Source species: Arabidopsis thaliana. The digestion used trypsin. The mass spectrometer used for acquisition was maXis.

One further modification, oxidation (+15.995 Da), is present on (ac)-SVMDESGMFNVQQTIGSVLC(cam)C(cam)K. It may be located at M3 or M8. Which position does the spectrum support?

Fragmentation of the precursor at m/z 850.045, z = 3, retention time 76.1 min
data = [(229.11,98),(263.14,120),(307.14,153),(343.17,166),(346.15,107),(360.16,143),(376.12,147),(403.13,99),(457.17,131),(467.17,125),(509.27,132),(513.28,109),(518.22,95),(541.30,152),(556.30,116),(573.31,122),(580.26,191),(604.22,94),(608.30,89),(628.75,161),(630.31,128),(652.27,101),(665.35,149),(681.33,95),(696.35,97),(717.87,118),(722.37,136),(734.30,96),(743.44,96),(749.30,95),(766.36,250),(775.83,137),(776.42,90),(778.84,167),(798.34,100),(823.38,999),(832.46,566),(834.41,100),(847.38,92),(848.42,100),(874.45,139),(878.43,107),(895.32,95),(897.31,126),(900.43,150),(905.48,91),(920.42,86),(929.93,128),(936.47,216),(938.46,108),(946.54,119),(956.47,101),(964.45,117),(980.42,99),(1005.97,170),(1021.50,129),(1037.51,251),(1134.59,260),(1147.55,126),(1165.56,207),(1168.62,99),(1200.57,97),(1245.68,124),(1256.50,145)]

The evidence from b3 at 360.16 and b5 at 604.22 fits M8 and not M3. Answer: M8 ((ac)-SVMDESGM(ox)FNVQQTIGSVLC(cam)C(cam)K).

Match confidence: confident, 98%
Identified fragments: 229.11 -> b2, 307.14 -> y2, 346.15 -> int. VMD, 360.16 -> b3, 376.12 -> int. MDE, 457.17 -> b4-H2O, 467.17 -> y3, 580.26 -> y4, 604.22 -> b5, 766.36 -> y6, 823.38 -> y7, 895.32 -> b8, 920.42 -> y16-H2O(2+), 936.47 -> y8, 964.45 -> y17-NH3(2+), 1037.51 -> y9, 1147.55 -> y10-H2O, 1165.56 -> y10